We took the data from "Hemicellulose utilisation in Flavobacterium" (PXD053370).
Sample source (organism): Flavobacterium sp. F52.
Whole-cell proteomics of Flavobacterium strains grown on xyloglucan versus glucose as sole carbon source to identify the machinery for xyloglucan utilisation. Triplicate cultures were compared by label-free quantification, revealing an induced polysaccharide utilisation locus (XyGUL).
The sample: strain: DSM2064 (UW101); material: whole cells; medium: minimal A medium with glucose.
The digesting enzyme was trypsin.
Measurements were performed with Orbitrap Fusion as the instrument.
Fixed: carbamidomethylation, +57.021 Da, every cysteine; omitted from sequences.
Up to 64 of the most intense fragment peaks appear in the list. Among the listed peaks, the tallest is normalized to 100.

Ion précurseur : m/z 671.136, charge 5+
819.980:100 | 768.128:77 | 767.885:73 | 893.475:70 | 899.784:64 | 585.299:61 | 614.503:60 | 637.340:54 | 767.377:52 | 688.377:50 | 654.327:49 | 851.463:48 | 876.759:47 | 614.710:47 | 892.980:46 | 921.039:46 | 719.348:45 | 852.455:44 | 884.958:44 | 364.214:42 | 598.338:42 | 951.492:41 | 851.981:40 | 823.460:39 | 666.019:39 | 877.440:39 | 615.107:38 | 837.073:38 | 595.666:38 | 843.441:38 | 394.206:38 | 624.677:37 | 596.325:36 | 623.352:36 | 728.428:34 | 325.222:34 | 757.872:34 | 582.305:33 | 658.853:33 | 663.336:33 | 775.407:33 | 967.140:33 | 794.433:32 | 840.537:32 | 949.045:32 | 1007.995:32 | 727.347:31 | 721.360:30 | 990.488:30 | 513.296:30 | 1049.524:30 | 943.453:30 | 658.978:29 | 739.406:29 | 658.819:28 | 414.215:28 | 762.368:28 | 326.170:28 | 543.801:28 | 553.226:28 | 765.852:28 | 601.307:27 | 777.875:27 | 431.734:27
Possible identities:
1. TALPAAMAVEVFHNFSLVHDDIMDDAPLRR: 0.60
Peak labels: y6++ at 364.214, y9++ at 543.801, y10++ at 601.307, y11++ at 658.819, y12++ at 727.347, y13-H2O++ at 767.885, y26+++ at 990.488